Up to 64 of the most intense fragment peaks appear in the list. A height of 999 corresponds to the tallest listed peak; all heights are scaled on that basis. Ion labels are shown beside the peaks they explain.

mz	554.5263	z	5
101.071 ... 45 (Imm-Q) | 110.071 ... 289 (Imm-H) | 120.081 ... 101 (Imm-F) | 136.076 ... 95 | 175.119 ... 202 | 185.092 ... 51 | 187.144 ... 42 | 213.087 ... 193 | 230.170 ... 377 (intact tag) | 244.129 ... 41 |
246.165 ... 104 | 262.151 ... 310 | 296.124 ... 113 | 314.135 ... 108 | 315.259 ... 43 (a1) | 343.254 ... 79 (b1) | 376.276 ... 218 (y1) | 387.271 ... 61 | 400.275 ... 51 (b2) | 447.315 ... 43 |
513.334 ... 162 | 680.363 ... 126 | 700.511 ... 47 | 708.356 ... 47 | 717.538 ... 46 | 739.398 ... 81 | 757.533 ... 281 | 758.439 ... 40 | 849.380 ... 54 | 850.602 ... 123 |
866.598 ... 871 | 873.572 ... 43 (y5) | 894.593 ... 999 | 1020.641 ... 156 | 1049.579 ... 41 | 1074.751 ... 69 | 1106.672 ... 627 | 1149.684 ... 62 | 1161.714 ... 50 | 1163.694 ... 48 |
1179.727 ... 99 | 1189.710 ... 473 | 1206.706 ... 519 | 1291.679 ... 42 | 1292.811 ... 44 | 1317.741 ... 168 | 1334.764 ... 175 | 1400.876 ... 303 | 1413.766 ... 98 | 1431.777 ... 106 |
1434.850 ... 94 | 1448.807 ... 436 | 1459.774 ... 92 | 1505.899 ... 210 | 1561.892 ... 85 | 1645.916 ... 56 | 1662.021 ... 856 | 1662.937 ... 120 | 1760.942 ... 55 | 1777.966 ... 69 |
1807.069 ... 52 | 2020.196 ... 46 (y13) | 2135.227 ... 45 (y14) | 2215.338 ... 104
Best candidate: (tmt)-LGHPDTLNQGEFK(tmt)ELVRK(tmt), probability 90%
Chemical formula: C116[13C]12H209N30[15N]3O34 | Calculated mass: 2767.5953 Da | Error: -0.1 ppm | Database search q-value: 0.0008 | Residues the ladder does not order: H3-P4, T6-K13, E14-R17

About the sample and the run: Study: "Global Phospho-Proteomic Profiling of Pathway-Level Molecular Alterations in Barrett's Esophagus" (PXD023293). The analysed material came from Homo sapiens. Conditions of this sample: material: esophageal biopsy; multiplexed: Barrett's esophagus, paired adjacent normal and non-Barrett's control biopsies. Proteolysis was carried out with trypsin. Instrument for these spectra: Q Exactive HF-X. The peak lists were processed by MaxQuant, which moves fragments of known charge to their 1+ m/z.